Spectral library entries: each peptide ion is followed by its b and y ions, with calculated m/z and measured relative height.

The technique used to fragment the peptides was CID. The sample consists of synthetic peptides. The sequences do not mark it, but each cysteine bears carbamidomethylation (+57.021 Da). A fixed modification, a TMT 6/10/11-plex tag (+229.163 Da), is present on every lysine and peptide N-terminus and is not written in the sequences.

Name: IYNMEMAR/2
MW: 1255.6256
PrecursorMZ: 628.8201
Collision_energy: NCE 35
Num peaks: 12
246.156 2 y2
319.143 1 y5++
343.254 29 b1
377.197 48 y3
457.697 2 y7++
506.239 18 y4
637.280 6 y5
751.323 44 y6
880.444 100 b5
914.386 73 y7
1011.484 34 b6
1082.521 28 b7

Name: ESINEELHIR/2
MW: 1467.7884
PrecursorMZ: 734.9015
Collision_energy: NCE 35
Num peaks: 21
288.203 5 y2
359.213 27 b1
425.262 9 y3
446.245 23 b2
455.741 2 y7++
512.283 1 y8++
538.346 77 y4
559.329 15 b3
591.304 45 b8++
647.846 27 b9++
667.389 55 y5
673.372 22 b4
796.431 12 y6
802.414 50 b5
910.474 31 y7
931.457 100 b6
1023.558 20 y8
1044.541 68 b7
1110.590 51 y9
1181.600 27 b8
1294.684 22 b9

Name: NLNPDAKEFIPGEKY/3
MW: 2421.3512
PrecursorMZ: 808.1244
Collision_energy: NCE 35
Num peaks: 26
344.213 8 b1
411.732 2 y5++
457.297 8 b2
539.339 15 y2
571.340 22 b3
606.329 10 y8++
668.393 5 b4
670.882 37 b8++
725.403 6 y4
744.417 83 b9++
783.420 66 b5
800.959 66 b10++
820.477 85 y10++
822.456 100 y5
849.485 2 b11++
854.457 3 b6
877.996 5 b12++
926.516 29 y12++
935.540 12 y6
942.517 14 b13++
983.538 14 y13++
1040.080 5 y14++
1082.608 11 y7
1211.651 5 y8
1487.826 1 b9
1600.910 4 b10

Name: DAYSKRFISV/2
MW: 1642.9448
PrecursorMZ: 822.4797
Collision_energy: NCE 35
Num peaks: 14
345.197 5 b1
416.234 2 b2
579.298 2 b3
590.348 7 b6++
614.866 1 y8++
621.372 1 y5
650.385 100 y9++
663.882 5 b7++
720.424 10 b8++
763.940 15 b9++
978.630 1 y6
1065.662 3 y7
1228.725 2 y8
1299.762 7 y9

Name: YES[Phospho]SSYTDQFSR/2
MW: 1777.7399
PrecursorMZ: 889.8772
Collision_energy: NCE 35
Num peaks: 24
377.180 3 y6++
393.234 12 b1
409.219 6 y3
458.712 2 y7++
502.228 5 y8++
522.276 28 b2
537.278 100 y4
629.243 1 y10++
652.305 10 y5
689.274 4 b3
753.353 20 y6
776.307 3 b4
863.339 8 b5
916.416 13 y7
1003.448 9 y8
1026.402 3 b6
1090.480 59 y9
1127.450 5 b7
1242.476 50 b8
1257.478 12 y10
1370.535 4 b9
1386.521 3 y11
1517.604 3 b10
1604.635 3 b11

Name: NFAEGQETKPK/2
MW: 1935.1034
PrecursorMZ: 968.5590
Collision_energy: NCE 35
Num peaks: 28
344.213 18 b1
376.276 11 y1
473.328 100 y2
491.282 31 b2
530.842 3 y5++
562.319 30 b3
594.871 3 y6++
623.382 22 y7++
687.903 5 y8++
691.361 63 b4
723.422 14 y9++
732.398 35 b9++
748.383 14 b5
780.925 7 b10++
796.956 16 y10++
830.586 18 y3
876.441 31 b6
931.634 55 y4
1005.484 47 b7
1060.677 25 y5
1106.532 20 b8
1188.735 8 y6
1245.757 70 y7
1374.799 23 y8
1445.836 36 y9
1463.789 67 b9
1560.842 1 b10
1592.905 11 y10

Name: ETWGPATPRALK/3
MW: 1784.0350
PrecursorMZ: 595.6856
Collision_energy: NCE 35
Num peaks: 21
359.213 25 b1
376.276 22 y1
407.279 28 y5++
457.803 9 y6++
460.260 16 b2
489.360 22 y2
541.848 19 y8++
560.397 47 y3
570.359 34 y9++
613.330 28 b9++
646.340 19 b3
648.849 3 b10++
663.398 38 y10++
703.361 38 b4
705.391 12 b11++
713.922 100 y11++
800.414 3 b5
871.451 22 b6
972.499 22 b7
1082.688 3 y8
1139.710 6 y9

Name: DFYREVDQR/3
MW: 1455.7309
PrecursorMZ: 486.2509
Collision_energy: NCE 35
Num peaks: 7
303.178 27 y2
345.197 3 b1
406.219 1 b4++
470.740 1 b5++
556.778 2 y8++
577.788 100 b7++
641.817 1 b8++